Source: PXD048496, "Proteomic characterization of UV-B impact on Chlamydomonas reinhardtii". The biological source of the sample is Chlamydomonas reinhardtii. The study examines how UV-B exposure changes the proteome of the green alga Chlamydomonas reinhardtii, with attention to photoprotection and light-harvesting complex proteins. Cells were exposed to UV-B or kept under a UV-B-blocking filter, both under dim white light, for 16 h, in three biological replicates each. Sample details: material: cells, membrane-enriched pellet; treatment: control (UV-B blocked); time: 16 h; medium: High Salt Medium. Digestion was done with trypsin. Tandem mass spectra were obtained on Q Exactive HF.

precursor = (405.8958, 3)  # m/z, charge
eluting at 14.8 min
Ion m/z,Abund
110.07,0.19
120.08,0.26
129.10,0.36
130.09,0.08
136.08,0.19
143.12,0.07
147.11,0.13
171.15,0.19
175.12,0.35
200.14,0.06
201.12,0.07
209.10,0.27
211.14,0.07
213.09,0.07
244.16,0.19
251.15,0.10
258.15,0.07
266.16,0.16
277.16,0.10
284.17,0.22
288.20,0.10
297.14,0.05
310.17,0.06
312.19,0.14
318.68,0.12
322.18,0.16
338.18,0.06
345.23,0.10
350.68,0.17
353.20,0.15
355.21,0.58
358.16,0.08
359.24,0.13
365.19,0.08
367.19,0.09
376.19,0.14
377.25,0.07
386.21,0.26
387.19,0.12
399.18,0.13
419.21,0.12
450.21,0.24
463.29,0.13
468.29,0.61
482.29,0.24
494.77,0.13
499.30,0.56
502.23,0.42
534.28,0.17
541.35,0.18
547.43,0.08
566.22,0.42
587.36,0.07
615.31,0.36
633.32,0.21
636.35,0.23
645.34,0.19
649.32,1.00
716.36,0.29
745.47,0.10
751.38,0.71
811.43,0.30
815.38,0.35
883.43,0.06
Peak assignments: 110.07 imm. H, 129.10 y1-H2O+, 130.09 y1-NH3+, 136.08 imm. Y, 147.11 y1+, 266.16 y2-H2O+, 284.17 y2+, 322.18 int(IAH), 338.18 y3-NH3+, 355.21 y3+, 358.16 int(LED), 377.25 a3+, 468.29 y4+, 649.32 b5+, 811.43 y7+
Putative peptide: KYLEDVIAHK
Estimated confidence: very strong
Could also be: none
Modifications: none
Formula: C56H90N14O16
Error: -0.3 ppm
Matched intensity: 32%
Neutral mass: 1214.666 Da
Residues whose order the peaks leave open: K1-L3, E4-D5